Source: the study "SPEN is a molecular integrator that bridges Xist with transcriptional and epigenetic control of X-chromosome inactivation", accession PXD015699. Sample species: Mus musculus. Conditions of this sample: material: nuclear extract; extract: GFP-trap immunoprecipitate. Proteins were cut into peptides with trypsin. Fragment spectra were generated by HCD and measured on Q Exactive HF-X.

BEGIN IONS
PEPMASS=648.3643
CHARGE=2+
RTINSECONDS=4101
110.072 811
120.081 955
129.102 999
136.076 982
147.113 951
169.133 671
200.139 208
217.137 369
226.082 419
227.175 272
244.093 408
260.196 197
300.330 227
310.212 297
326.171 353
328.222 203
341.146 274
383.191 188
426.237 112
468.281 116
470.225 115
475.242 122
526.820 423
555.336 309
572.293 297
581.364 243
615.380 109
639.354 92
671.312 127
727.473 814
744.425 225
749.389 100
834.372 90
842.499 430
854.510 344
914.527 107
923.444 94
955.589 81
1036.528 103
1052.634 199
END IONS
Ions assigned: y1 147.113 | y2 260.196 | y6 727.473 | y7 842.499 | y8 955.589 | y9 1052.634 | y9++ 526.820 | y10++ 555.336 | b3 244.093 | b4 341.146 | b9 923.444 | b10 1036.528 | y1-H2O 129.102 | b3-H2O 226.082 | precursor-H2O++ 639.354 | internal-PID 326.171 | internal-GPID 383.191 | internal-PKEL 468.281 | internal-DPKE 470.225 | internal-PKELL 581.364
Proposed sequence: (ac)-GSGPIDPKELLK (99%)
Molecular formula: C58H98N14O19
Theoretical neutral mass: 1294.7133 Da
Precursor mass error: +0.6 ppm
Share of listed intensity explained: 51%
Bonds covered: 8 of 11
Neutral mass: 1294.714 Da